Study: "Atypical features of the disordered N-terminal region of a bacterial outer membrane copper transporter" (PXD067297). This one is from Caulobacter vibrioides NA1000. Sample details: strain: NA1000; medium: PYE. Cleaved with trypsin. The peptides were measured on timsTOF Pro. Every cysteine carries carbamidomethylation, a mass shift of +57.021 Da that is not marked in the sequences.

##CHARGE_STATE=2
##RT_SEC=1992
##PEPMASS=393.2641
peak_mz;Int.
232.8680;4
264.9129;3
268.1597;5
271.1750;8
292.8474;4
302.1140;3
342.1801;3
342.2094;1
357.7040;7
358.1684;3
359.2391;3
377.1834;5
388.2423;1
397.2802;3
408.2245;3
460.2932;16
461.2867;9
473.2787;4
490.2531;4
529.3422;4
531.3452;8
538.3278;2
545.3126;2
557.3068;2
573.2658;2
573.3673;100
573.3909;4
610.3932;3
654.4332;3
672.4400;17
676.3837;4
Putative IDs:
#1 LVLTALR (prob. 99%)
Formula: C36H68N10O9
Precursor mass error: -4.4 ppm
Intensity explained: 62%
Bonds covered: 4 of 6
Neutral mass: 784.514 Da
Labelled peaks: y2-NH3 (271.1750) | y3-NH3 (342.2094) | y3 (359.2391) | y4 (460.2932) | y5 (573.3673) | y6-H2O (654.4332) | y6 (672.4400)